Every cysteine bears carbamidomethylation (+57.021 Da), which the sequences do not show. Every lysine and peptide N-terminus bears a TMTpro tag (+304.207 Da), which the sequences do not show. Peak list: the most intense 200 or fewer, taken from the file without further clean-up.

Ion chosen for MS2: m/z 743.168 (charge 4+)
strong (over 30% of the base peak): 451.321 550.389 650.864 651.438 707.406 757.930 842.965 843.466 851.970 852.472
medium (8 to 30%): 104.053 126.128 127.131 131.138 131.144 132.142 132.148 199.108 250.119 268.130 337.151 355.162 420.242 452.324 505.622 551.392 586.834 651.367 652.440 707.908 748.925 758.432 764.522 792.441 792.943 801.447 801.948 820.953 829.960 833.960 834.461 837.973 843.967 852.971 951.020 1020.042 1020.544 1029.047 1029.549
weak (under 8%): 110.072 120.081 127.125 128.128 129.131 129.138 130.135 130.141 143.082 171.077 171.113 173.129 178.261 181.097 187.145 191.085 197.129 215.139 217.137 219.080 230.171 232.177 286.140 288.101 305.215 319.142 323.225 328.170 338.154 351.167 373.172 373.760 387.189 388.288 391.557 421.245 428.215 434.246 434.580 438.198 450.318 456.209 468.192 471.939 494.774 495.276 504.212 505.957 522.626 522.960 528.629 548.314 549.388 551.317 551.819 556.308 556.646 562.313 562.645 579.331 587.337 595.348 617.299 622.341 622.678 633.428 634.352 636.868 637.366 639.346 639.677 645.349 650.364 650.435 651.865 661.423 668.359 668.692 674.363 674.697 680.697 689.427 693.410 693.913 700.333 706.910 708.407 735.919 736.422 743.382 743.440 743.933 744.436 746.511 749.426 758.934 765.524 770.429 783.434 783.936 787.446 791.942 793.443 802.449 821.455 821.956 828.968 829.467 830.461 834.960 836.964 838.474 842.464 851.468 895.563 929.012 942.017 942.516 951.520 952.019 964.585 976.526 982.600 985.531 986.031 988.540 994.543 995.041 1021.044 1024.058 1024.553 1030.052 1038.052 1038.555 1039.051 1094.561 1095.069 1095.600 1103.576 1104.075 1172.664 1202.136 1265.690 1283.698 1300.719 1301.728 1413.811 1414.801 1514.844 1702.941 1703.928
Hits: {"DIRPSDIAQITSTPTSSMLTVK": 0.99}
Mods: only the fixed ones
Monoisotopic mass: 2968.6400 Da
Explained intensity: 78%
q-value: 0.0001
Protein match: Titin (Ttn, A2ASS6)
Position in protein: 22208-22229
Taxon: Mus musculus
Order not shown by the fragments: I2-R3, P4-D6, P14-T15
What each peak is:
m/z 104.053: M immonium
m/z 126.128: tag reporter
m/z 127.125: tag reporter
m/z 127.131: tag reporter
m/z 128.128: tag reporter
m/z 129.131: tag reporter
m/z 129.138: tag reporter
m/z 130.135: tag reporter
m/z 130.141: tag reporter
m/z 131.138: tag reporter
m/z 131.144: tag reporter
m/z 132.142: tag reporter
m/z 132.148: tag reporter
m/z 171.113: int TP-CO
m/z 181.097: int TP-H2O
m/z 187.145: int IT-CO
m/z 191.085: int SM-CO
m/z 197.129: int IT-H2O
m/z 199.108: int TP
m/z 215.139: int IT
m/z 219.080: int SM
m/z 268.130: int STP-H2O
m/z 286.140: int STP
m/z 305.215: whole tag
m/z 373.172: int PTSS
m/z 373.760: y4-H2O++
m/z 387.189: int SDIA
m/z 420.242: b1+
m/z 421.245: b1+ isotope
m/z 428.215: int DIAQ
m/z 451.321: y1+
m/z 452.324: y1+ isotope
m/z 494.774: b6++
m/z 495.276: b6++ isotope
m/z 504.212: int PTSSM
m/z 550.389: y2+
m/z 551.317: b7++
m/z 551.392: y2+ isotope
m/z 551.819: b7++ isotope
m/z 586.834: b8++
m/z 587.337: b8++ isotope
m/z 617.299: int PTSSML
m/z 633.428: y3-H2O+
m/z 650.864: b9++
m/z 651.367: b9++ isotope
m/z 651.438: y3+
m/z 651.865: b9++ 2nd isotope
m/z 652.440: y3+ isotope
m/z 689.427: b3+
m/z 707.406: b10++
m/z 707.908: b10++ isotope
m/z 708.407: b10++ 2nd isotope
m/z 746.511: y4-H2O+
m/z 748.925: b11-H2O++
m/z 749.426: b11-H2O++ isotope
m/z 757.930: b11++
m/z 758.432: b11++ isotope
m/z 758.934: b11++ 2nd isotope
m/z 764.522: y4+
m/z 765.524: y4+ isotope
m/z 792.441: b12-H2O++
m/z 792.943: b12-H2O++ isotope
m/z 793.443: b12-H2O++ 2nd isotope
m/z 801.447: b12++
m/z 801.948: b12++ isotope
m/z 802.449: b12++ 2nd isotope
m/z 842.965: b13-H2O++
m/z 843.466: b13-H2O++ isotope
m/z 843.967: b13-H2O++ 2nd isotope
m/z 851.970: b13++
m/z 852.472: b13++ isotope
m/z 852.971: b13++ 2nd isotope
m/z 895.563: y5+
m/z 942.017: b15-H2O++
m/z 942.516: b15-H2O++ isotope
m/z 951.020: b15++
m/z 951.520: b15++ isotope
m/z 952.019: b15++ 2nd isotope
m/z 964.585: y6-H2O+
m/z 982.600: y6+
m/z 985.531: b16-H2O++
m/z 986.031: b16-H2O++ isotope
m/z 988.540: b6+
m/z 994.543: b16++
m/z 995.041: b16++ isotope
m/z 1029.047: b17-H2O++
m/z 1029.549: b17-H2O++ isotope
m/z 1030.052: b17-H2O++ 2nd isotope
m/z 1038.052: b17++
m/z 1038.555: b17++ isotope
m/z 1039.051: b17++ 2nd isotope
m/z 1094.561: b18-H2O++
m/z 1095.069: b18-H2O++ isotope
m/z 1103.576: b18++
m/z 1104.075: b18++ isotope
m/z 1172.664: b8+
m/z 1202.136: b20-NH3++
m/z 1283.698: b9-NH3+
m/z 1300.719: b9+
m/z 1301.728: b9+ isotope
m/z 1413.811: b10+
m/z 1514.844: b11+
m/z 1702.941: b13+

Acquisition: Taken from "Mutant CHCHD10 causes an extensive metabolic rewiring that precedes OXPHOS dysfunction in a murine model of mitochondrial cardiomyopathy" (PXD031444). Taxon: Mus musculus. Sample details: material: heart. The protease here was trypsin. MS2 spectra: HCD, acquired on Orbitrap Fusion Lumos.